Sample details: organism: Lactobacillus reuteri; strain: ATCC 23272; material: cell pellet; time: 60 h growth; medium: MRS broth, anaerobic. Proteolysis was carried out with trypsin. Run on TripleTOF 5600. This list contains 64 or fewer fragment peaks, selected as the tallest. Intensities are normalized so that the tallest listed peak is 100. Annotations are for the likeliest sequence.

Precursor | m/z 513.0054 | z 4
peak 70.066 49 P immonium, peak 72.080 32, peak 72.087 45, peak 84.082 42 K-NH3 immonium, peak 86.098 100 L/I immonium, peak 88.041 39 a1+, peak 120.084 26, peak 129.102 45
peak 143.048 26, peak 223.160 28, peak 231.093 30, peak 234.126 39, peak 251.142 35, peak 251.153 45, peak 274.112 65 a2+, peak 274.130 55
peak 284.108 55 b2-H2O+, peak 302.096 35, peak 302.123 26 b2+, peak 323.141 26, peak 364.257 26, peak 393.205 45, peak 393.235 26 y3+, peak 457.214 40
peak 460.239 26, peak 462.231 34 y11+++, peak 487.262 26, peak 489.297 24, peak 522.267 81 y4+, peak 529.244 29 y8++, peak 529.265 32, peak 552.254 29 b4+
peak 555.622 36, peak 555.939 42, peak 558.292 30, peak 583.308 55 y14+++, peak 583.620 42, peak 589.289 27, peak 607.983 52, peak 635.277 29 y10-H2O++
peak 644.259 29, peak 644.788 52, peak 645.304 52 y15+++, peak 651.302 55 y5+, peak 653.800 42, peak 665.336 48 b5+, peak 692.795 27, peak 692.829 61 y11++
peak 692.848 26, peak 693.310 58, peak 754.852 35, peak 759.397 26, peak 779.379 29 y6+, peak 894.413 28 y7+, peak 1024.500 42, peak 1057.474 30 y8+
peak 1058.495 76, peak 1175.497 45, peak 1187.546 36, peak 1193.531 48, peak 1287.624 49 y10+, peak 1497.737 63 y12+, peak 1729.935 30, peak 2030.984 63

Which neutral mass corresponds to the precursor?
Neutral mass: 2047.992 Da; formula: (m/z − 1.00728) × 4.

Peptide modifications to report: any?
None.

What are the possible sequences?
DWLHLPTEYDKEEFAR (very high)